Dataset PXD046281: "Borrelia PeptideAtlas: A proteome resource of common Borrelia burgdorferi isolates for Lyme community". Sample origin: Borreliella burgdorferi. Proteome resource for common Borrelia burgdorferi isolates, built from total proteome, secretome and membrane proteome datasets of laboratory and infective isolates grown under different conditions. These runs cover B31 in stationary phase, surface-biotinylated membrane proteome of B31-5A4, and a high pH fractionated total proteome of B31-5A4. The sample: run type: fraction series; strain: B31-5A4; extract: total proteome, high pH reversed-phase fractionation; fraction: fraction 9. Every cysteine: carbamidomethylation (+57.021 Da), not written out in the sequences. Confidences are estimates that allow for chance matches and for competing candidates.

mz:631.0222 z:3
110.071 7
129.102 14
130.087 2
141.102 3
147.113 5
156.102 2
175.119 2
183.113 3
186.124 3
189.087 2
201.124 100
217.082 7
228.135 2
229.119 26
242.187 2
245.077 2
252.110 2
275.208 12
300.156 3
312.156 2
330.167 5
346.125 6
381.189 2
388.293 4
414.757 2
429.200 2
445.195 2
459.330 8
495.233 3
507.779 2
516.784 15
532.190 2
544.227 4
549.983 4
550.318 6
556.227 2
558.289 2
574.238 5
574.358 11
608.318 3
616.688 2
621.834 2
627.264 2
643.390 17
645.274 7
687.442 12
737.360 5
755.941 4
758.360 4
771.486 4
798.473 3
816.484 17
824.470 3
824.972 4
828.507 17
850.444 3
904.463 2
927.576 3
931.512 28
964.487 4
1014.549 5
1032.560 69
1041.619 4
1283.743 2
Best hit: [Acetyl]-TVHN[Deamidated]IELNVGKGGQLIR - fairly high, 85% or anything else - very low, 15%
Theoretical neutral mass: 1890.0323 Da
Cleavages seen: 8 of 16
Observed mass: 1890.045 Da
Peak identities: {"110.071": "Imm-H", "175.119": "y1", "414.757": "y8²⁺", "550.318": "y15³⁺", "643.390": "y6", "771.486": "y7", "824.972": "y15²⁺", "828.507": "y8", "850.444": "b7", "927.576": "y9", "964.487": "b8", "1041.619": "y10", "1283.743": "y12"}